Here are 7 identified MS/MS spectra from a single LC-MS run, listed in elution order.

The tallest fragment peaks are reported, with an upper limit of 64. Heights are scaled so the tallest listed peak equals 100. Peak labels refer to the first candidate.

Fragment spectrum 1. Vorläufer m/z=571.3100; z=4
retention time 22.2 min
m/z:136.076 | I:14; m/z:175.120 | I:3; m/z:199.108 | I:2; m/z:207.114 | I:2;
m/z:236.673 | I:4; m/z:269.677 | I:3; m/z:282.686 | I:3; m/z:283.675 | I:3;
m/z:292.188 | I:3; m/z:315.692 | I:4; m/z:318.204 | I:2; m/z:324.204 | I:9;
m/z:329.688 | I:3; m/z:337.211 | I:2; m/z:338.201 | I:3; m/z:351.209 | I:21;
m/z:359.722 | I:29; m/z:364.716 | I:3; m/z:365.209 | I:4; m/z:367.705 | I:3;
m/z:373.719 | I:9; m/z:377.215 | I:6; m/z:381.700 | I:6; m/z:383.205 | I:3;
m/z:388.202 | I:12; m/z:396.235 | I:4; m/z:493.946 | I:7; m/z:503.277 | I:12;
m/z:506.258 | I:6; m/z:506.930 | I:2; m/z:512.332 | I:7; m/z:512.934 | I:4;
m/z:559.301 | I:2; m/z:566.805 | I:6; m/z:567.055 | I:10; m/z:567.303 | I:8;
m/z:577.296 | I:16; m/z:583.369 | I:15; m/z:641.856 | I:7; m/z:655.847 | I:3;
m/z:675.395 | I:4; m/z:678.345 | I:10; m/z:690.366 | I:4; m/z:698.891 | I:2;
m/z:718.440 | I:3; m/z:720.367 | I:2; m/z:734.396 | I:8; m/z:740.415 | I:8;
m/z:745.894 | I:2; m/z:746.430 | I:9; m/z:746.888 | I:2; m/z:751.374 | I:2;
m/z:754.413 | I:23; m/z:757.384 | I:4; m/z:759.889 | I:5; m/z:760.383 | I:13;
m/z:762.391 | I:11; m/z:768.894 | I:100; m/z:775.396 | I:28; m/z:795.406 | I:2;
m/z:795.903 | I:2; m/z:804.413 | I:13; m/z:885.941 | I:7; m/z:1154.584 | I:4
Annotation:
* 768.894 = y14++
* 775.396 = y7+
* 754.413 = b13++
* 577.296 = y5+
* 136.076 = immonium Y
* 760.383 = y14-NH3++
* 804.413 = y15++
* 388.202 = y7++
* 503.277 = b13+++
* 678.345 = y6+
* 567.055 = p-NH3++++
* 373.719 = b6++
* 746.430 = b6+
* 567.303 = p-NH3++++ iso1
* 512.332 = b4+
* 885.941 = y16++
* 641.856 = b11++
* 377.215 = y3+
* 566.805 = p-H2O++++
* 506.258 = y4+
* 759.889 = y14-H2O++
* 365.209 = b6-NH3++
* 512.934 = y14+++
* 757.384 = y7-H2O+
* 1154.584 = y11+
* 675.395 = b5+
* 383.205 = internal PER
* 655.847 = y12++
* 718.440 = a6+
* 329.688 = b5-NH3++
* 175.120 = y1+
* 364.716 = b6-H2O++
* 338.201 = b5++
* 720.367 = y13++
* 795.903 = y15-NH3++
* 745.894 = b13-NH3++
* 795.406 = y15-H2O++
* 199.108 = internal PT
Best match: RKVQYAPERPGPQPTAETTR 0.99
Chemical formula: C98H160N32O31; Error: +7.9 ppm; Intensity explained: 70%; Taxon: Homo sapiens

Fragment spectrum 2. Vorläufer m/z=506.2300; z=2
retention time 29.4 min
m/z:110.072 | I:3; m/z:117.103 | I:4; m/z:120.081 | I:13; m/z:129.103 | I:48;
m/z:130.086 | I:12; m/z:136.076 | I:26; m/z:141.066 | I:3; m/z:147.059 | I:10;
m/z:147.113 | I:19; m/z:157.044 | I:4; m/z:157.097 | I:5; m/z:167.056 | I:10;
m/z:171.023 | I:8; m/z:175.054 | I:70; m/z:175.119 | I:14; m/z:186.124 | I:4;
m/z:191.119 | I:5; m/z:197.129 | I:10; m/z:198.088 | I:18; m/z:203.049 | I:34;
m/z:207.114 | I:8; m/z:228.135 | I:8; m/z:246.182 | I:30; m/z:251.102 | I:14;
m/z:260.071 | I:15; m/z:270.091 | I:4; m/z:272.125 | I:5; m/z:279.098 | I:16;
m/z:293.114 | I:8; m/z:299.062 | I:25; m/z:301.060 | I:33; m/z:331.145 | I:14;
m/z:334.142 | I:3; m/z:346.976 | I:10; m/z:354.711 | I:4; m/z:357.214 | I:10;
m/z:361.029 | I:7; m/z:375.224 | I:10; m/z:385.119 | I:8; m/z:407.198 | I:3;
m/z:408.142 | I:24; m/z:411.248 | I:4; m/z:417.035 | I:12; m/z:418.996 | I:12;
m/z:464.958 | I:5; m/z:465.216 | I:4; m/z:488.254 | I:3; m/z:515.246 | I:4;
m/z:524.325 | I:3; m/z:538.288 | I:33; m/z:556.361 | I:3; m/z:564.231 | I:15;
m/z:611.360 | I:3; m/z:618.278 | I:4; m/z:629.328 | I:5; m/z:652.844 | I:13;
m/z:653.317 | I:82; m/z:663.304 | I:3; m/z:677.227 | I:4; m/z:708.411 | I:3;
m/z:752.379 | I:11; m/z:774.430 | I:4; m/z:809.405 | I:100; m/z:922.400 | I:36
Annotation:
* 809.405 = y7+
* 653.317 = y5+
* 175.054 = a1+
* 129.103 = y1-H2O+
* 203.049 = b1+
* 538.288 = y4+
* 246.182 = y2+
* 136.076 = immonium Y
* 408.142 = internal DYE
* 147.113 = y1+
* 279.098 = internal DY
* 260.071 = b2+
* 331.145 = a3+
* 251.102 = internal DY-CO
* 130.086 = y1-NH3+
* 752.379 = y6+
* 375.224 = y3+
* 357.214 = y3-H2O+
* 293.114 = internal YE
* 157.097 = internal GV
* 272.125 = internal GVD
Best match: (+42.01)-C(+57.02)GVDYEVK 0.99
Chemical formula: C43H66N10O16S; Error: +7.5 ppm; Intensity explained: 62%; Taxon: Homo sapiens

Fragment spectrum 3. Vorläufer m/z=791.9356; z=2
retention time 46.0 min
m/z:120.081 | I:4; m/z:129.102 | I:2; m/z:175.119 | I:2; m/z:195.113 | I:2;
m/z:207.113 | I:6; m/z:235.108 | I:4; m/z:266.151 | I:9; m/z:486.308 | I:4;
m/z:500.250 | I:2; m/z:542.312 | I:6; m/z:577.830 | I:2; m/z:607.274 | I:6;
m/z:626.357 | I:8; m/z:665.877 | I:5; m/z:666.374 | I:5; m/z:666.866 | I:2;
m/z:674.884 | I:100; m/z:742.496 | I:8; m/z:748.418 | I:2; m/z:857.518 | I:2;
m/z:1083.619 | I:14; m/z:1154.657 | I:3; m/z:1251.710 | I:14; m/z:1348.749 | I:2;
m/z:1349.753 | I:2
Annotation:
* 674.884 = y12++
* 1251.710 = y11+
* 1083.619 = y9+
* 266.151 = internal PPA
* 626.357 = y11++
* 742.496 = y6+
* 207.113 = a2+
* 542.312 = y9++
* 607.274 = internal PPAPED
* 666.374 = y12-NH3++
* 665.877 = y12-H2O++
* 486.308 = y4+
* 120.081 = immonium F
* 235.108 = b2+
* 1154.657 = y10+
* 577.830 = y10++
* 857.518 = y7+
* 175.119 = y1+
* 1349.753 = y12+ iso1
* 195.113 = internal PP
* 500.250 = b5+
* 1348.749 = y12+
* 748.418 = y13++
Best match: SFPPAPEDKKPLTR 0.99
Chemical formula: C72H115N19O21; Error: +3.3 ppm; Intensity explained: 98%; Taxon: Homo sapiens

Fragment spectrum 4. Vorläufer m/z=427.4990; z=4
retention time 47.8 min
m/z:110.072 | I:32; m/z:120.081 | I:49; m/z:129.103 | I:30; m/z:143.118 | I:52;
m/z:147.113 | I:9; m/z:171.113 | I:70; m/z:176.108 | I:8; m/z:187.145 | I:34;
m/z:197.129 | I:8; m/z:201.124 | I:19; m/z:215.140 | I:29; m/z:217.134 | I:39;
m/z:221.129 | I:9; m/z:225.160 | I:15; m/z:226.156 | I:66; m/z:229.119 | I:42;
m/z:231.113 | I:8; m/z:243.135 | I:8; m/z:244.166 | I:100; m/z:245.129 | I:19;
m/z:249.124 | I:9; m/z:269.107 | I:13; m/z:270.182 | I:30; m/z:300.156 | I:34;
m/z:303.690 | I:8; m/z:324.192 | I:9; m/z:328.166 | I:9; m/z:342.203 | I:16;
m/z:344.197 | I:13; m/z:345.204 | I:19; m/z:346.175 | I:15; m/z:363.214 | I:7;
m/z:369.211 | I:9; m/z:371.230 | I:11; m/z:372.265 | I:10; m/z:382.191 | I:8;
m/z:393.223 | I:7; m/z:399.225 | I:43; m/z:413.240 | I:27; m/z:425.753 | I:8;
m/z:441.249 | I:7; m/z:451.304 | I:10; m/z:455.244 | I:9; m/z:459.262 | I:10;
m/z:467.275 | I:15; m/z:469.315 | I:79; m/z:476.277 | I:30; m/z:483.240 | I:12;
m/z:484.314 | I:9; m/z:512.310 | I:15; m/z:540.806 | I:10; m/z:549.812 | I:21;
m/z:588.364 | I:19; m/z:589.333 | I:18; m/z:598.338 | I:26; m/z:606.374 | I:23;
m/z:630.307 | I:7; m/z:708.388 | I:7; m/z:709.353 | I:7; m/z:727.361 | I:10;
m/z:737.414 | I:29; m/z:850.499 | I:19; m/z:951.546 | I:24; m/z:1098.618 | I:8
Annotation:
* 244.166 = y2+
* 469.315 = y4+
* 171.113 = b2+
* 226.156 = y2-H2O+
* 143.118 = a2+
* 120.081 = immonium F
* 399.225 = b4+
* 229.119 = internal VE
* 217.134 = internal PF-CO
* 300.156 = internal AVE
* 187.145 = internal TL-CO
* 110.072 = immonium H
* 270.182 = b3+
* 476.277 = y8++
* 129.103 = y1-H2O+
* 737.414 = y6+
* 215.140 = internal TL
* 413.240 = internal AVEL
* 598.338 = y10++
* 951.546 = y8+
* 606.374 = y5+
* 549.812 = y9++
* 201.124 = internal VE-CO
* 245.129 = internal PF
* 850.499 = y7+
* 589.333 = y10-H2O++
* 342.203 = internal VEL
* 346.175 = internal PFT
* 467.275 = y8-H2O++
* 512.310 = b5+
* 269.107 = internal MH
* 483.240 = internal TLMH
* 371.230 = a4+
* 459.262 = internal LPFT
* 372.265 = y3+
* 727.361 = internal PFTLMH
* 540.806 = y9-H2O++
* 451.304 = y4-H2O+
* 147.113 = y1+
* 324.192 = internal VEL-H2O
* 221.129 = internal FT-CO
* 369.211 = y6++
* 328.166 = internal PFT-H2O
* 484.314 = a5+
* 249.124 = internal FT
* 382.191 = internal LMH
* 243.135 = internal EL
* 425.753 = y7++
* 197.129 = internal TL-H2O
* 231.113 = internal FT-H2O
* 1098.618 = y9+
* 303.690 = y5++
* 363.214 = internal HPK
Best match: VAVELPFTLMHPKPK 0.99
Chemical formula: C81H131N19O19S; Error: +4.7 ppm; Intensity explained: 91%; Taxon: Homo sapiens

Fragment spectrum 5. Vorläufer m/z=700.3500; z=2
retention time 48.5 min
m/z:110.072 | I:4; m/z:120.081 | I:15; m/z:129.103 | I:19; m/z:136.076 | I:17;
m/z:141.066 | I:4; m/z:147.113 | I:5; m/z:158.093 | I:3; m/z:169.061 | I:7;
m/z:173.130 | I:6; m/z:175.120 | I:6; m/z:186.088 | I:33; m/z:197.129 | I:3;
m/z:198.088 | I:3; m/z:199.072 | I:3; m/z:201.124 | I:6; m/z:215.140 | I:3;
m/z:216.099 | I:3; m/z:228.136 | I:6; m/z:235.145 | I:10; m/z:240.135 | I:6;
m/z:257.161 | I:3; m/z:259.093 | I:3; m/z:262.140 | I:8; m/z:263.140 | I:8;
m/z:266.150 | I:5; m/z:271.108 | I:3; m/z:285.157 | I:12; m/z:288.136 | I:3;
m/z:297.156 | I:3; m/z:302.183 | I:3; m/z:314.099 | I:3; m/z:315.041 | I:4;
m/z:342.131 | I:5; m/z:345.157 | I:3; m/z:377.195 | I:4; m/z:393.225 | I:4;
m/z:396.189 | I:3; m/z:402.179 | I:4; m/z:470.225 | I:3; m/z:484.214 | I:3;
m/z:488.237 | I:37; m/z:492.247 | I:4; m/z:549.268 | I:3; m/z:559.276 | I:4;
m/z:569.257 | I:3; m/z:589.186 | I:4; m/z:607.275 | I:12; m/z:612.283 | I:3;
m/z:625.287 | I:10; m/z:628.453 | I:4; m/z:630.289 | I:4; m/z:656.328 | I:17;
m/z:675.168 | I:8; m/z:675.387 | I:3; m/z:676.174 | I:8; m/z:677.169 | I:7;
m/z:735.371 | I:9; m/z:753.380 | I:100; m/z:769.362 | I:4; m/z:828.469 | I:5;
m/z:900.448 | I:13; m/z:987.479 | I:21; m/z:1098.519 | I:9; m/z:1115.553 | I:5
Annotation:
* 753.380 = y7+
* 488.237 = y4+
* 186.088 = b2+
* 987.479 = y9+
* 129.103 = y1-H2O+
* 656.328 = y6+
* 120.081 = immonium F
* 900.448 = y8+
* 607.275 = internal PPAPED
* 285.157 = b3+
* 1098.519 = y10-NH3+
* 735.371 = y7-H2O+
* 262.140 = y2+
* 169.061 = b2-NH3+
* 228.136 = internal VQ
* 342.131 = internal PED
* 147.113 = y1+
* 266.150 = internal PPA
* 377.195 = y7++
* 559.276 = y5+
* 492.247 = internal PPAPE
* 630.289 = b6-NH3+
* 216.099 = internal QS
* 549.268 = y10-H2O++
* 396.189 = b4-NH3+
* 470.225 = y4-H2O+
* 198.088 = internal QS-H2O
* 257.161 = a3+
* 158.093 = a2+
Best match: ANVQSFPPAPEDK 0.99
Chemical formula: C62H94N16O21; Error: +5.4 ppm; Intensity explained: 68%; Taxon: Homo sapiens

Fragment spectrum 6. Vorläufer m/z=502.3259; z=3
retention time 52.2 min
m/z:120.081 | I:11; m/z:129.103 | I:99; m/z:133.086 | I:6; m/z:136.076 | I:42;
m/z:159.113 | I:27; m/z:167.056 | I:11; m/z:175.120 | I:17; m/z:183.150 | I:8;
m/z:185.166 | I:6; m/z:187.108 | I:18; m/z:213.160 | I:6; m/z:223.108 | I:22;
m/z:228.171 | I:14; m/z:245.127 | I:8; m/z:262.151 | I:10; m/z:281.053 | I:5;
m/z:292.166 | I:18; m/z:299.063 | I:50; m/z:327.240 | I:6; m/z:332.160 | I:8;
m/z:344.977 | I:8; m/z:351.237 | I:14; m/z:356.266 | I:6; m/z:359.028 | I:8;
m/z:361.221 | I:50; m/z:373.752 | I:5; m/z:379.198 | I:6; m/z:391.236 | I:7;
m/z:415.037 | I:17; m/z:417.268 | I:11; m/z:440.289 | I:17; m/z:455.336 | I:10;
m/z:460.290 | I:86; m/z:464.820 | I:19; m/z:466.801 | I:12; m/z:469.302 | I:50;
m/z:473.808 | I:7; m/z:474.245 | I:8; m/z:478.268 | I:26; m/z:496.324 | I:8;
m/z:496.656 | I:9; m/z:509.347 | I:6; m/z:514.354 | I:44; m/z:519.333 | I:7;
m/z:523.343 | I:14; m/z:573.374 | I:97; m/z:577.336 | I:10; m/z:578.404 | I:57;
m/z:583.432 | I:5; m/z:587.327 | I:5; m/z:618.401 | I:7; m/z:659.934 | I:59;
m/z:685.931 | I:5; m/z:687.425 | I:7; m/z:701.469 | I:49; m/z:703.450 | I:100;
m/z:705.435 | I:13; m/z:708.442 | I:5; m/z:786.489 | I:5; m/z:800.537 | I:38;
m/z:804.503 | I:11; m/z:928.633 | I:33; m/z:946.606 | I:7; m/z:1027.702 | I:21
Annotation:
* 703.450 = y12++
* 573.374 = y5+
* 460.290 = y4+
* 659.934 = y11++
* 578.404 = y10++
* 469.302 = y12+++
* 361.221 = y3+
* 701.469 = y6+
* 514.354 = y9++
* 136.076 = immonium Y
* 800.537 = y7+
* 928.633 = y8+
* 159.113 = a2+
* 478.268 = b4+
* 1027.702 = y9+
* 464.820 = y8++
* 187.108 = b2+
* 292.166 = internal YK
* 175.120 = y1+
* 440.289 = y11+++
* 351.237 = y6++
* 228.171 = internal KV
* 523.343 = b9++
* 705.435 = b6+
* 466.801 = b8++
* 804.503 = b7+
* 455.336 = internal KVKV
* 577.336 = b5+
* 262.151 = y2+
* 496.656 = p-H2O+++ iso1
* 496.324 = p-H2O+++
* 245.127 = y2-NH3+
* 332.160 = b3-H2O+
* 519.333 = internal YKVK
* 687.425 = b6-H2O+
* 391.236 = internal YKV
* 356.266 = internal KVK
* 185.166 = internal LV-CO
* 213.160 = internal LV
* 327.240 = internal VKV
* 379.198 = internal SYK
* 786.489 = b7-H2O+
Best match: VSYKVKVKLVVSR 0.99
Chemical formula: C70H125N19O17; Error: +3.8 ppm; Intensity explained: 77%; Taxon: Homo sapiens

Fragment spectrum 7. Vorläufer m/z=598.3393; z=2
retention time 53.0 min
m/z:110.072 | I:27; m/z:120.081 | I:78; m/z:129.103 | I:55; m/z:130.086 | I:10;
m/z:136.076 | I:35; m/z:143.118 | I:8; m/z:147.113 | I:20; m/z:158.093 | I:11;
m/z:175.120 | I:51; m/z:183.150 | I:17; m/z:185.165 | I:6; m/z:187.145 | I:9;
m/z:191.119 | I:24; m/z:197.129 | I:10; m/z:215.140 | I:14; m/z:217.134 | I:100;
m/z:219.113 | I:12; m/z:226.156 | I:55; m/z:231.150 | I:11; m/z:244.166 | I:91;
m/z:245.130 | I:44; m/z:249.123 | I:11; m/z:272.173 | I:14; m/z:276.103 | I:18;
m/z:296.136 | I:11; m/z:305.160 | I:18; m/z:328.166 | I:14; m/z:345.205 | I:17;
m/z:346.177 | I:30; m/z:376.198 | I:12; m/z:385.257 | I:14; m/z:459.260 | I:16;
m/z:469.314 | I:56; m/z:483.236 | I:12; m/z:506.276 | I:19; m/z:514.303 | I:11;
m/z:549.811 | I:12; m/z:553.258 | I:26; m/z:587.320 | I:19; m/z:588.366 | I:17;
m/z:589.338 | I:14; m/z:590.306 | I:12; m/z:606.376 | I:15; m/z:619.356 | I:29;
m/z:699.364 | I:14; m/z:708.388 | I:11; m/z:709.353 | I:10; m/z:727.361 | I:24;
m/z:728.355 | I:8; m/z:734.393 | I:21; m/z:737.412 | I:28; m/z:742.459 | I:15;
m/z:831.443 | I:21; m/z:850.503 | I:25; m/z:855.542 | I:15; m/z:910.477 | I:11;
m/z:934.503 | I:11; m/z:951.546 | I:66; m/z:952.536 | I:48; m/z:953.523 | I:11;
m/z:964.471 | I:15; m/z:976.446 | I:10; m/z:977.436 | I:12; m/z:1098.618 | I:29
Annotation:
* 217.134 = a2+
* 244.166 = y2+
* 120.081 = immonium F
* 951.546 = y8+
* 469.314 = y4+
* 226.156 = y2-H2O+
* 129.103 = y1-H2O+
* 245.130 = b2+
* 346.177 = b3+
* 1098.618 = y9+
* 737.412 = y6+
* 110.072 = immonium H
* 850.503 = y7+
* 727.361 = b6+
* 147.113 = y1+
* 459.260 = b4+
* 606.376 = y5+
* 699.364 = a6+
* 328.166 = b3-H2O+
* 215.140 = internal TL
* 589.338 = p-H2O++
* 590.306 = b5+
* 483.236 = internal TLMH
* 549.811 = y9++
* 249.123 = internal FT
* 934.503 = b8-H2O+
* 709.353 = b6-H2O+
* 197.129 = internal TL-H2O
* 130.086 = y1-NH3+
* 187.145 = internal TL-CO
Best match: PFTLMHPKPK 0.99
Chemical formula: C57H90N14O12S; Error: +4.8 ppm; Intensity explained: 60%; Taxon: Homo sapiens

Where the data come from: Source organism: Homo sapiens. Fragment ions were generated by HCD.